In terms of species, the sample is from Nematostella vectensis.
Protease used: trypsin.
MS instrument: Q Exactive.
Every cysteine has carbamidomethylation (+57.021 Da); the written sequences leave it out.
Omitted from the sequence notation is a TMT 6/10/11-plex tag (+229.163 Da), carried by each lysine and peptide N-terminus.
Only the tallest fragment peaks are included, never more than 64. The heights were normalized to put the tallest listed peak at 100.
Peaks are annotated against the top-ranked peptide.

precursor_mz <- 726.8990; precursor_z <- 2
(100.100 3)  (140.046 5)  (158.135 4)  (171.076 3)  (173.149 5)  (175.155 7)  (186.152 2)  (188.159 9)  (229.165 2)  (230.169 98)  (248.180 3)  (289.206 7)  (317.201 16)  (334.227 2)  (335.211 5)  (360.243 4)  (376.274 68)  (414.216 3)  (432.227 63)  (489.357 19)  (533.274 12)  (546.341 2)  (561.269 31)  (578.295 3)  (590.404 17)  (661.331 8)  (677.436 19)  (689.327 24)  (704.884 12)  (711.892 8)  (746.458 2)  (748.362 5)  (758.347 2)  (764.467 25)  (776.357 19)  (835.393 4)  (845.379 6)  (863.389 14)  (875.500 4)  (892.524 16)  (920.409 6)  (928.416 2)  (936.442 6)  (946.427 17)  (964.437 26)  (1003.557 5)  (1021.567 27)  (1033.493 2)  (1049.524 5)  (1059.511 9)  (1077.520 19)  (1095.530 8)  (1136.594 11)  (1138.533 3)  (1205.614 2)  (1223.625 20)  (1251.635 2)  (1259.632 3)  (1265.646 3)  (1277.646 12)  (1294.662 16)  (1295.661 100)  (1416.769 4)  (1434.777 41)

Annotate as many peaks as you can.
m/z 230.169: whole tag
m/z 289.206: a1
m/z 317.201: b1
m/z 376.274: y1
m/z 414.216: b2-H2O
m/z 432.227: b2
m/z 489.357: y2
m/z 533.274: a3
m/z 561.269: b3
m/z 590.404: y3
m/z 661.331: a4
m/z 677.436: y4
m/z 689.327: b4
m/z 746.458: y5-H2O
m/z 748.362: a5
m/z 758.347: b5-H2O
m/z 764.467: y5
m/z 776.357: b5
m/z 835.393: a6
m/z 845.379: b6-H2O
m/z 863.389: b6
m/z 875.500: y6-NH3
m/z 892.524: y6
m/z 936.442: a7
m/z 946.427: b7-H2O
m/z 964.437: b7
m/z 1003.557: y7-H2O
m/z 1021.567: y7
m/z 1049.524: a8
m/z 1059.511: b8-H2O
m/z 1077.520: b8
m/z 1136.594: y8

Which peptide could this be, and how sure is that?
SDEQSSTIK
Assignment confidence: near certain, 99%
Competing matches: none